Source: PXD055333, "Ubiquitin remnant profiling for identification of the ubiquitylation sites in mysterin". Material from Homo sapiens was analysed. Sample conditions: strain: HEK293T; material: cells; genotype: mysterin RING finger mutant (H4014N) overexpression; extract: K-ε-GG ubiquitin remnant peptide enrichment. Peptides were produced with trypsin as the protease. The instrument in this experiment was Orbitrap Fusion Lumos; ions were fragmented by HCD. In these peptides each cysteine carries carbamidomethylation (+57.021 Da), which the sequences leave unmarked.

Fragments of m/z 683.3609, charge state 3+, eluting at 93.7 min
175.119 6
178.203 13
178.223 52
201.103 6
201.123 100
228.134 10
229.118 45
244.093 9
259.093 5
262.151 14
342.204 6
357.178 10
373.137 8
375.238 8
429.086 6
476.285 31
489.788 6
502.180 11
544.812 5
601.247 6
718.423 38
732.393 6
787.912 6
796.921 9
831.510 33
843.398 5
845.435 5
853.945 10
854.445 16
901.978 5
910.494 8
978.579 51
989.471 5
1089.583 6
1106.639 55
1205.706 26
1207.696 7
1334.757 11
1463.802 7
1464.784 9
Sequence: DIINEEEVQFLK(gg)TLSR
Match confidence: 0.99
Precursor error: +1.1 ppm; Bonds covered: 14 of 15; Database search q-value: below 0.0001; Source protein: Alanine--tRNA ligase, cytoplasmic (AARS1, P49588); Location: 373-388; Neutral mass: 2047.061 Da
Fragment assignments:
175.119 6 y1
178.203 13 unassigned
178.223 52 unassigned
201.103 6 unassigned
201.123 100 a2
228.134 10 internal IN
229.118 45 b2
244.093 9 internal NE
259.093 5 internal EE
262.151 14 y2
342.204 6 b3
357.178 10 internal INE
373.137 8 internal NEE
375.238 8 y3
429.086 6 unassigned
476.285 31 y4
489.788 6 y7++
502.180 11 internal NEEE
544.812 5 y8-H2O++
601.247 6 unassigned
718.423 38 y5
732.393 6 y11++
787.912 6 y12-H2O++
796.921 9 y12++
831.510 33 y6
843.398 5 unassigned
845.435 5 y13-NH3++
853.945 10 y13++
854.445 16 y13++ isotope
901.978 5 y14-NH3++
910.494 8 y14++
978.579 51 y7
989.471 5 unassigned
1089.583 6 unassigned
1106.639 55 y8
1205.706 26 y9
1207.696 7 unassigned
1334.757 11 y10
1463.802 7 y11
1464.784 9 unassigned